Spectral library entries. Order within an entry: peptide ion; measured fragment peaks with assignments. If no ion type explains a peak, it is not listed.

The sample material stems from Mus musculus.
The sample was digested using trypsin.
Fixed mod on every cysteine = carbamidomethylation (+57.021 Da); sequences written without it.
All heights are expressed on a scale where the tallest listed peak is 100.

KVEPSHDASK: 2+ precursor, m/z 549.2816
101.107	9	a1
110.072	5	H immonium
129.102	100	y1-H2O
130.086	6	y1-NH3
147.112	14	y1
185.092	3	PS internal
210.160	7	b2-H2O
211.143	6	b2-NH3
228.169	8	b2
229.119	6	VE internal
234.144	13	y2
305.180	14	y3
339.203	9	b3-H2O
340.188	5	b3-NH3
357.212	17	b3
397.193	8	b7++
420.207	5	y4
426.693	6	y8-H2O++
437.176	10	PSHD internal
508.213	7	PSHDA internal
540.766	11	precursor-NH3++
557.264	10	y5
595.240	5	PSHDAS internal
644.295	7	y6
723.345	8	y7-H2O
741.352	69	y7
793.384	6	b7
852.381	29	y8-H2O
870.392	26	y8
951.447	7	b9
969.459	28	y9
Reliability: 0.99